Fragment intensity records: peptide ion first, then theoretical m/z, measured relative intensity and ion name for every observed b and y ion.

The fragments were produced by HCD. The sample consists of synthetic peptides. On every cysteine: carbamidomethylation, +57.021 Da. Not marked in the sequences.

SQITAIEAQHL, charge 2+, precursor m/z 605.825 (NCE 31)
216.098 100 b2
269.161 32 y2
329.182 8 b3
397.219 5 y3
430.230 6 b4
468.257 13 y4
597.299 18 y5
710.383 20 y6
781.420 22 y7
882.468 51 y8
995.552 28 y9

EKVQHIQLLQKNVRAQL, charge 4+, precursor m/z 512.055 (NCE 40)
132.102 24 y1
258.145 5 b2
260.160 3 y2
311.669 3 b5 2+
331.198 2 y3
357.213 6 b3
432.240 10 b7 2+
478.785 2 y8 2+
485.272 2 b4
487.299 29 y4
488.782 7 b8 2+
520.983 3 y13 3+
535.327 6 y9 2+
545.324 2 b9 2+
586.367 60 y5
591.870 6 y10 2+
609.354 3 b10 2+
622.331 16 b5
639.390 5 y16 3+
655.899 5 y11 2+
700.410 100 y6
712.441 6 y12 2+
735.415 6 b6
780.970 8 y13 2+
828.505 36 y7
863.473 4 b7
956.564 20 y8
957.555 9 b16 2+
976.557 4 b8
1069.648 9 y9
1182.732 4 y10
1310.790 3 y11

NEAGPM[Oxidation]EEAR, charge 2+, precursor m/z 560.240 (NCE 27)
175.119 6 y1
244.093 65 b2
246.156 6 y2
315.130 25 b3
374.668 28 y6 2+
403.179 31 y7 2+
438.698 47 y8 2+
504.241 9 y4
748.329 49 y6
805.351 100 y7
876.388 77 y8

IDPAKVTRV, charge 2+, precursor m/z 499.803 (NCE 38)
118.086 2 y1
229.118 16 b2
274.187 3 y2
301.703 16 y5 2+
326.171 2 b3
337.221 13 y6 2+
375.235 33 y3
385.748 100 y7 2+
443.261 13 y8 2+
474.303 70 y4
602.398 94 y5
673.436 95 y6
770.488 87 y7
885.515 8 y8

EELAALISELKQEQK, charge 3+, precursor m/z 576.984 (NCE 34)
147.113 18 y1
259.092 40 b2
275.171 15 y2
372.177 6 b3
387.229 7 y6 2+
404.214 7 y3
451.751 4 y7 2+
495.267 55 y8 2+
532.273 21 y4
551.809 70 y9 2+
599.340 3 b11 2+
608.351 61 y10 2+
643.869 92 y11 2+
660.367 31 y5
679.388 78 y12 2+
735.930 23 y13 2+
773.452 27 y6
800.451 2 y14 2+
902.494 18 y7
956.494 4 b9
989.526 100 y8
1069.578 2 b10
1102.610 30 y9
1215.694 5 y10
1286.731 2 y11

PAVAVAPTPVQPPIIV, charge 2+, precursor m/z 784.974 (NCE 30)
169.097 5 b2
231.170 14 y2
268.166 12 b3
339.203 16 b4
438.271 24 b5
441.307 8 y4
509.308 24 b6
538.360 100 y5
707.409 13 b8
903.530 10 b10
1031.588 43 b11
1338.778 5 b14

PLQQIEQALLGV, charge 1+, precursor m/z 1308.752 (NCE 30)
211.144 8 b2
339.203 60 b3
467.261 100 b4
580.345 65 b5
600.372 1 y6
709.388 43 b6
837.446 41 b7
908.484 84 b8
1021.568 49 b9
1134.652 11 b10
1191.673 3 b11

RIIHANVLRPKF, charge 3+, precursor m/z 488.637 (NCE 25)
166.086 58 y1
260.671 100 b4 2+
296.190 61 b5 2+
353.211 100 b6 2+
380.247 6 y6 2+
383.277 24 b3
391.234 9 y3
402.746 58 b7 2+
437.269 15 y7 2+
472.787 58 y8 2+
520.335 64 b4
537.338 30 b9 2+
541.317 9 y9 2+
547.335 15 y4
591.373 12 b5
649.912 48 b11 2+
660.419 70 y5
705.415 3 b6
759.488 27 y6
873.531 48 y7
944.568 18 y8